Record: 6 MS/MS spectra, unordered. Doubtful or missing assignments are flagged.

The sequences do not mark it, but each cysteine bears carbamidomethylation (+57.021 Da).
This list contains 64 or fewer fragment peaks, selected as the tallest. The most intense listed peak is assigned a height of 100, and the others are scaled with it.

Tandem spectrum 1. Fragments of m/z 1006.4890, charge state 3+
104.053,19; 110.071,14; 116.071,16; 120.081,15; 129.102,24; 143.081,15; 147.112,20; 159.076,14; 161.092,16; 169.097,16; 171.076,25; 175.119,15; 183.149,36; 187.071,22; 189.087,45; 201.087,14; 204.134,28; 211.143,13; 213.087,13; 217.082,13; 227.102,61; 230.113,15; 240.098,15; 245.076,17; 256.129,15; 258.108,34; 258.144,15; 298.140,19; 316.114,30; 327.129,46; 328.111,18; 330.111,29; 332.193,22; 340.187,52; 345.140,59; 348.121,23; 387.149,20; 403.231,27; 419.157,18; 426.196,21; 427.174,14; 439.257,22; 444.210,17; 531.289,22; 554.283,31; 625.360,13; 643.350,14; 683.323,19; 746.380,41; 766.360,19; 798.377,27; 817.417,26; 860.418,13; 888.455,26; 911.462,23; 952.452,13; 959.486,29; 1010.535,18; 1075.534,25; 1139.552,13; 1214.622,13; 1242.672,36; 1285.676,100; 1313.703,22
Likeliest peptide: STSSVDAEAPEIVDETVPLSESFHIVEK isolated at M+2 [60%]; else anything else [40%]
Fragment ions:
104.053,19 = ?; 110.071,14 = H immonium; 116.071,16 = ?; 120.081,15 = F immonium; 129.102,24 = y1-H2O; 143.081,15 = ?; 147.112,20 = y1; 159.076,14 = ?; 161.092,16 = a2; 169.097,16 = ?; 171.076,25 = b2-H2O; 175.119,15 = ?; 183.149,36 = ?; 187.071,22 = ?; 189.087,45 = b2; 201.087,14 = ?; 204.134,28 = ?; 211.143,13 = ?; 213.087,13 = ?; 217.082,13 = ?; 227.102,61 = ?; 230.113,15 = ?; 240.098,15 = ?; 245.076,17 = ?; 256.129,15 = ?; 258.108,34 = b3-H2O; 258.144,15 = y2-H2O; 298.140,19 = EAP internal; 316.114,30 = DAE internal; 327.129,46 = ?; 328.111,18 = ?; 330.111,29 = ?; 332.193,22 = ?; 340.187,52 = PEI internal; 345.140,59 = b4-H2O; 348.121,23 = ?; 387.149,20 = DAEA internal; 403.231,27 = ?; 419.157,18 = ?; 426.196,21 = ?; 427.174,14 = ?; 439.257,22 = PEIV internal; 444.210,17 = b5-H2O; 531.289,22 = ?; 554.283,31 = PEIVD internal; 625.360,13 = y5; 643.350,14 = y11^2; 683.323,19 = PEIVDE internal; 746.380,41 = ?; 766.360,19 = ?; 798.377,27 = ?; 817.417,26 = ?; 860.418,13 = ?; 888.455,26 = ?; 911.462,23 = ?; 952.452,13 = ?; 959.486,29 = ?; 1010.535,18 = ?; 1075.534,25 = y9; 1139.552,13 = ?; 1214.622,13 = ?; 1242.672,36 = ?; 1285.676,100 = y11; 1313.703,22 = ?

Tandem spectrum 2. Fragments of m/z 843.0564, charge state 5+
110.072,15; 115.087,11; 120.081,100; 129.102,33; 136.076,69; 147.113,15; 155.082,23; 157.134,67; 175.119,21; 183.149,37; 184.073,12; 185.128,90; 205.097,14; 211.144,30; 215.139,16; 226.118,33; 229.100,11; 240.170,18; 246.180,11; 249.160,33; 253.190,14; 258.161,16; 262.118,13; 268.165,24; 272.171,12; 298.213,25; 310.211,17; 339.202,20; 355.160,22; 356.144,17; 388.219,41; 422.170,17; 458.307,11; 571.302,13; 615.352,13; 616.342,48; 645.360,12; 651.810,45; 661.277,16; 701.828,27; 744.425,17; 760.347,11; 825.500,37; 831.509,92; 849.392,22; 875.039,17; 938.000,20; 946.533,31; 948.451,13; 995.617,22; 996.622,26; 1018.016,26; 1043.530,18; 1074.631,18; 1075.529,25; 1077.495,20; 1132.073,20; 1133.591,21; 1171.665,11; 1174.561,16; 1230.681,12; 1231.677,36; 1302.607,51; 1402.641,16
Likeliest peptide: LALYTAAAGIHPDKTLPIVLDCGTANETNLKDPLYLGLR isolated at M+3 [90%]
Monoisotopic mass: 4207.2351 Da; Residues whose order the peaks leave open: L1-A2, Y4-V19, G23-L30, P33-Y35, L36-L38
Fragment ions:
110.072,15 = H immonium; 115.087,11 = ?; 120.081,100 = ?; 129.102,33 = ?; 136.076,69 = Y immonium; 147.113,15 = ?; 155.082,23 = ?; 157.134,67 = a2; 175.119,21 = y1; 183.149,37 = ?; 184.073,12 = ?; 185.128,90 = b2; 205.097,14 = ?; 211.144,30 = ?; 215.139,16 = ?; 226.118,33 = ?; 229.100,11 = ?; 240.170,18 = ?; 246.180,11 = ?; 249.160,33 = ?; 253.190,14 = ?; 258.161,16 = ?; 262.118,13 = ?; 268.165,24 = ?; 272.171,12 = ?; 298.213,25 = b3; 310.211,17 = PIV internal; 339.202,20 = ?; 355.160,22 = ?; 356.144,17 = ?; 388.219,41 = ?; 422.170,17 = ?; 458.307,11 = y4; 571.302,13 = ?; 615.352,13 = b6-H2O; 616.342,48 = ?; 645.360,12 = ?; 651.810,45 = ?; 661.277,16 = ?; 701.828,27 = ?; 744.425,17 = ?; 760.347,11 = ?; 825.500,37 = ?; 831.509,92 = y7; 849.392,22 = ?; 875.039,17 = ?; 938.000,20 = y17^2; 946.533,31 = y8; 948.451,13 = ?; 995.617,22 = ?; 996.622,26 = ?; 1018.016,26 = y18^2; 1043.530,18 = ?; 1074.631,18 = y9; 1075.529,25 = y19^2; 1077.495,20 = ?; 1132.073,20 = y20^2; 1133.591,21 = ?; 1171.665,11 = ?; 1174.561,16 = ?; 1230.681,12 = ?; 1231.677,36 = ?; 1302.607,51 = ?; 1402.641,16 = ?

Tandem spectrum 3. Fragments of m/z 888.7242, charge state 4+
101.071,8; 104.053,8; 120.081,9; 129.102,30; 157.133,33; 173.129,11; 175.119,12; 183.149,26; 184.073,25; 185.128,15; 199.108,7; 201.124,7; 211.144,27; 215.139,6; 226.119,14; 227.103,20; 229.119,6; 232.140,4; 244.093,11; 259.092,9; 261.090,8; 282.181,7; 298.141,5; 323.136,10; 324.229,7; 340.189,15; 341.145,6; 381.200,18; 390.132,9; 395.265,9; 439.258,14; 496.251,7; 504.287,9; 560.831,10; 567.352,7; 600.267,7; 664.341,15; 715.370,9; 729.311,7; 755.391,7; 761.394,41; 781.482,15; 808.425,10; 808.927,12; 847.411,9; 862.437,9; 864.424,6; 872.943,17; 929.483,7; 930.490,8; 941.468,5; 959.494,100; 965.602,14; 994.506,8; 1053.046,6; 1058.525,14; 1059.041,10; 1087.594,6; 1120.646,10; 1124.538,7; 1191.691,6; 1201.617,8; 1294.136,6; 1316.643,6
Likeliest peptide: ALPLIDKLTPEIMEEIESVLDNKPTPPATYGR isolated at M+1 [99%]
Monoisotopic mass: 3549.8640 Da; Residues whose order the peaks leave open: A1-L2, I5-T9, P10-E11, I12-M13, S18-V19, D21-N22, P27-A28, T29-Y30
Fragment ions:
101.071,8 = ?; 104.053,8 = M immonium; 120.081,9 = ?; 129.102,30 = ?; 157.133,33 = a2; 173.129,11 = ?; 175.119,12 = y1; 183.149,26 = LP-CO internal; 184.073,25 = ?; 185.128,15 = b2; 199.108,7 = TP internal; 201.124,7 = ID-CO internal; 211.144,27 = LP internal; 215.139,6 = LT internal; 226.119,14 = ?; 227.103,20 = PE internal; 229.119,6 = ID internal; 232.140,4 = y2; 244.093,11 = ?; 259.092,9 = EE internal; 261.090,8 = ME internal; 282.181,7 = b3; 298.141,5 = ?; 323.136,10 = ?; 324.229,7 = LPL internal; 340.189,15 = PEI internal; 341.145,6 = ?; 381.200,18 = y7^2; 390.132,9 = MEE internal; 395.265,9 = b4; 439.258,14 = ?; 496.251,7 = y4; 504.287,9 = ?; 560.831,10 = ?; 567.352,7 = PLIDK internal; 600.267,7 = PEIME internal; 664.341,15 = y6; 715.370,9 = y13^2; 729.311,7 = PEIMEE internal; 755.391,7 = ?; 761.394,41 = y7; 781.482,15 = ?; 808.425,10 = y15^2; 808.927,12 = y15^2 M+1; 847.411,9 = ?; 862.437,9 = y8; 864.424,6 = y16-NH3^2; 872.943,17 = y16^2; 929.483,7 = y17^2; 930.490,8 = ?; 941.468,5 = ?; 959.494,100 = y9; 965.602,14 = b9; 994.506,8 = ?; 1053.046,6 = b19-NH3^2; 1058.525,14 = y19^2; 1059.041,10 = ?; 1087.594,6 = y10; 1120.646,10 = ?; 1124.538,7 = ?; 1191.691,6 = b11; 1201.617,8 = ?; 1294.136,6 = ?; 1316.643,6 = y12

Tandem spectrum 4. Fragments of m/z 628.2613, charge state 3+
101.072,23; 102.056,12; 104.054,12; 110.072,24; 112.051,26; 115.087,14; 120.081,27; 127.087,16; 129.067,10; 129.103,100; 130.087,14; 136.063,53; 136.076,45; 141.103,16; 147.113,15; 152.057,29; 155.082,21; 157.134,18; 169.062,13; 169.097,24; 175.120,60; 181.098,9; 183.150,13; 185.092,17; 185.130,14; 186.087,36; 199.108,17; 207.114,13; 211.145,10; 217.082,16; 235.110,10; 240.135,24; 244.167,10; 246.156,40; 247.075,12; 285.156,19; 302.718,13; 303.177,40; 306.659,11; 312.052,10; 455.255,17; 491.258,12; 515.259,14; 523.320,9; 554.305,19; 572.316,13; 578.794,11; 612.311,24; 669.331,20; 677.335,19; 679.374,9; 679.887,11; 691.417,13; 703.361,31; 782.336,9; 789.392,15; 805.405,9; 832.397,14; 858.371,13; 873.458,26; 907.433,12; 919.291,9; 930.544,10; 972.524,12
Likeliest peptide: HES(+79.97)SEAESLYGPGPDAR isolated at M+1 [35%]; else HESS(+79.97)EAESLYGPGPDAR isolated at M+1 [30%]; else HESSEAES(+79.97)LYGPGPDAR isolated at M+1 [20%]; else anything else [15%]
The doubt is over which residue is modified.
Fragment ions, assuming the first:
101.072,23 = ?; 102.056,12 = E immonium; 104.054,12 = ?; 110.072,24 = H immonium; 112.051,26 = ?; 115.087,14 = ?; 120.081,27 = ?; 127.087,16 = ?; 129.067,10 = ?; 129.103,100 = ?; 130.087,14 = ?; 136.063,53 = ?; 136.076,45 = Y immonium; 141.103,16 = ?; 147.113,15 = ?; 152.057,29 = ?; 155.082,21 = ?; 157.134,18 = ?; 169.062,13 = ?; 169.097,24 = ?; 175.120,60 = y1; 181.098,9 = y3^2; 183.150,13 = ?; 185.092,17 = ?; 185.130,14 = ?; 186.087,36 = ?; 199.108,17 = ?; 207.114,13 = ?; 211.145,10 = ?; 217.082,16 = ?; 235.110,10 = ?; 240.135,24 = ?; 244.167,10 = ?; 246.156,40 = y2; 247.075,12 = ?; 285.156,19 = ?; 302.718,13 = ?; 303.177,40 = ?; 306.659,11 = y6^2; 312.052,10 = ?; 455.255,17 = ?; 491.258,12 = ?; 515.259,14 = y5; 523.320,9 = ?; 554.305,19 = ?; 572.316,13 = ?; 578.794,11 = ?; 612.311,24 = y6; 669.331,20 = y7; 677.335,19 = ?; 679.374,9 = ?; 679.887,11 = ?; 691.417,13 = ?; 703.361,31 = ?; 782.336,9 = ?; 789.392,15 = ?; 805.405,9 = ?; 832.397,14 = y8; 858.371,13 = ?; 873.458,26 = ?; 907.433,12 = ?; 919.291,9 = b8-H2O; 930.544,10 = ?; 972.524,12 = ?

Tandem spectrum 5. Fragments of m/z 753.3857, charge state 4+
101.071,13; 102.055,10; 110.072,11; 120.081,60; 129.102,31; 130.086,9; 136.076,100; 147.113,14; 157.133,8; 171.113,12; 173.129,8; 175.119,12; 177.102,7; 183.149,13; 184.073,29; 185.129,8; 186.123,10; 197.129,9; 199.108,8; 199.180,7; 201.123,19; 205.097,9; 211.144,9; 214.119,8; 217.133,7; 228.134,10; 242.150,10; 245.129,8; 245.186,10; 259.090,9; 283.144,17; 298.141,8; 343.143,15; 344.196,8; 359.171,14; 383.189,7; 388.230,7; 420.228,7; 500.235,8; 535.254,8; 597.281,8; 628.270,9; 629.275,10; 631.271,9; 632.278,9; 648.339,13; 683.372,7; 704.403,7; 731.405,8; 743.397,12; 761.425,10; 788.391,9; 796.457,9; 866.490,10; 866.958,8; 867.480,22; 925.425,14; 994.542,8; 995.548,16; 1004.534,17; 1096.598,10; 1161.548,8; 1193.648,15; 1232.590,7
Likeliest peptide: SSLDQLALLYGVSSPFVAHVAAADYSAEK isolated at M+1 [55%]; else anything else [45%]
Fragment ions:
101.071,13 = Q immonium; 102.055,10 = E immonium; 110.072,11 = H immonium; 120.081,60 = F immonium; 129.102,31 = y1-H2O; 130.086,9 = y1-NH3; 136.076,100 = Y immonium; 147.113,14 = y1; 157.133,8 = ?; 171.113,12 = ?; 173.129,8 = ?; 175.119,12 = ?; 177.102,7 = ?; 183.149,13 = ?; 184.073,29 = ?; 185.129,8 = ?; 186.123,10 = ?; 197.129,9 = ?; 199.108,8 = ?; 199.180,7 = ?; 201.123,19 = ?; 205.097,9 = ?; 211.144,9 = ?; 214.119,8 = AAA internal; 217.133,7 = ?; 228.134,10 = ?; 242.150,10 = VAA internal; 245.129,8 = ?; 245.186,10 = ?; 259.090,9 = ?; 283.144,17 = ?; 298.141,8 = ?; 343.143,15 = ?; 344.196,8 = PFV internal; 359.171,14 = ?; 383.189,7 = ?; 388.230,7 = ?; 420.228,7 = ?; 500.235,8 = ?; 535.254,8 = ?; 597.281,8 = y5; 628.270,9 = ?; 629.275,10 = ?; 631.271,9 = ?; 632.278,9 = ?; 648.339,13 = ?; 683.372,7 = ?; 704.403,7 = ?; 731.405,8 = ?; 743.397,12 = ?; 761.425,10 = ?; 788.391,9 = y15^2; 796.457,9 = ?; 866.490,10 = ?; 866.958,8 = ?; 867.480,22 = ?; 925.425,14 = y9; 994.542,8 = ?; 995.548,16 = ?; 1004.534,17 = ?; 1096.598,10 = ?; 1161.548,8 = y11; 1193.648,15 = ?; 1232.590,7 = y12

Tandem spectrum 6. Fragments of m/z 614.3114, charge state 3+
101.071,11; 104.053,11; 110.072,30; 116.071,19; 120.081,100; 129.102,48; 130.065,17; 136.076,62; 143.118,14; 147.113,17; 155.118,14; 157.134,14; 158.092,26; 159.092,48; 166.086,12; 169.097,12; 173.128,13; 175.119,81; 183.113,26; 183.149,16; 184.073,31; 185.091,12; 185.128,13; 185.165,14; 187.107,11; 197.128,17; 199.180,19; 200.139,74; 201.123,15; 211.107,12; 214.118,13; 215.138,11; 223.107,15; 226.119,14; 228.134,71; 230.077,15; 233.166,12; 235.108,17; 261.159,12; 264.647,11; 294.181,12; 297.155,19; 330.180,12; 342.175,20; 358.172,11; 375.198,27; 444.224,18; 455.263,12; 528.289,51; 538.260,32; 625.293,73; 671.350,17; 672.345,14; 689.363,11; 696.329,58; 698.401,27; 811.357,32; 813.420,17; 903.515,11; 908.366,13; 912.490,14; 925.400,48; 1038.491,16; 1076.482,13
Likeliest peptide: NLNLSFILNDASYAER isolated at M+1 [99%]
Monoisotopic mass: 1838.9163 Da; Residues whose order the peaks leave open: N1-L2, S5-F6, A14-E15
Fragment ions:
101.071,11 = ?; 104.053,11 = ?; 110.072,30 = ?; 116.071,19 = ?; 120.081,100 = F immonium; 129.102,48 = ?; 130.065,17 = ?; 136.076,62 = Y immonium; 143.118,14 = ?; 147.113,17 = ?; 155.118,14 = ?; 157.134,14 = ?; 158.092,26 = y1-NH3; 159.092,48 = ?; 166.086,12 = ?; 169.097,12 = ?; 173.128,13 = LS-CO internal; 175.119,81 = y1; 183.113,26 = LS-H2O internal; 183.149,16 = ?; 184.073,31 = ?; 185.091,12 = ?; 185.128,13 = ?; 185.165,14 = ?; 187.107,11 = ?; 197.128,17 = ?; 199.180,19 = ?; 200.139,74 = a2; 201.123,15 = LS internal; 211.107,12 = b2-NH3; 214.118,13 = ?; 215.138,11 = ?; 223.107,15 = ?; 226.119,14 = ?; 228.134,71 = b2; 230.077,15 = ND internal; 233.166,12 = FI-CO internal; 235.108,17 = SF internal; 261.159,12 = FI internal; 264.647,11 = ?; 294.181,12 = ?; 297.155,19 = ?; 330.180,12 = ?; 342.175,20 = b3; 358.172,11 = y3-NH3; 375.198,27 = y3; 444.224,18 = ?; 455.263,12 = b4; 528.289,51 = ?; 538.260,32 = y4; 625.293,73 = y5; 671.350,17 = b6-H2O; 672.345,14 = ?; 689.363,11 = b6; 696.329,58 = y6; 698.401,27 = ?; 811.357,32 = y7; 813.420,17 = ?; 903.515,11 = ?; 908.366,13 = y8-NH3; 912.490,14 = ?; 925.400,48 = y8; 1038.491,16 = y9; 1076.482,13 = ?

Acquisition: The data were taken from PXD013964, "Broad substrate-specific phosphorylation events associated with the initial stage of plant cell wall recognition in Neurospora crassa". Source organism: Neurospora crassa. The enzyme used for digestion was trypsin. Data were collected on Q Exactive.